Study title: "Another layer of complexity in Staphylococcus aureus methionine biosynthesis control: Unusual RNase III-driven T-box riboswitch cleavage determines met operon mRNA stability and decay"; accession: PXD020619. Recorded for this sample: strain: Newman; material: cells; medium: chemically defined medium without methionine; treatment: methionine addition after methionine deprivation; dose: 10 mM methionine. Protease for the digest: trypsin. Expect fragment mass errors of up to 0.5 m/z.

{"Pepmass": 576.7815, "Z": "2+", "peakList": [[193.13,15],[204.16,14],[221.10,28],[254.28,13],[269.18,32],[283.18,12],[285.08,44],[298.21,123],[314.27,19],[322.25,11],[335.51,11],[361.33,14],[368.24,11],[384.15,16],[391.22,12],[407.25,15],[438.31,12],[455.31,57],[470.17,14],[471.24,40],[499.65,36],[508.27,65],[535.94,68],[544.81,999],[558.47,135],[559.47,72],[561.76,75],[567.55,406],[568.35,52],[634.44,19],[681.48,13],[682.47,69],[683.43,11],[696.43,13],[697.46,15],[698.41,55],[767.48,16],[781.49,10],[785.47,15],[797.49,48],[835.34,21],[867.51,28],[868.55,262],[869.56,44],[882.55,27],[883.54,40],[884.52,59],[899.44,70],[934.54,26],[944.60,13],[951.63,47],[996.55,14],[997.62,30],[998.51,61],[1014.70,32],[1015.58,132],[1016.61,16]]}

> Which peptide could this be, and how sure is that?
HM(ox)ADNISNVK(+8)
Reliability: almost certain, 99%

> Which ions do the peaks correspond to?
254.28  y2
285.08  b2
455.31  y4
471.24  b4
508.27  y9^2
567.55  prec-H2O^2
682.47  y6
683.43  y6 isotope
698.41  b6
797.49  y7
868.55  y8
869.56  y8 isotope
882.55  b8-NH3
899.44  b8
997.62  y9-H2O
1015.58  y9
1016.61  y9 isotope

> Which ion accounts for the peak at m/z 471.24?
m/z 471.24 is identified as b4, representing the first 4 residues (HMAD), charge 1+.

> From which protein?
3-hexulose-6-phosphate synthase (SAV0570, Q99W39), residues 46 to 55.

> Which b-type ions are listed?
b2, b4, b6 and b8.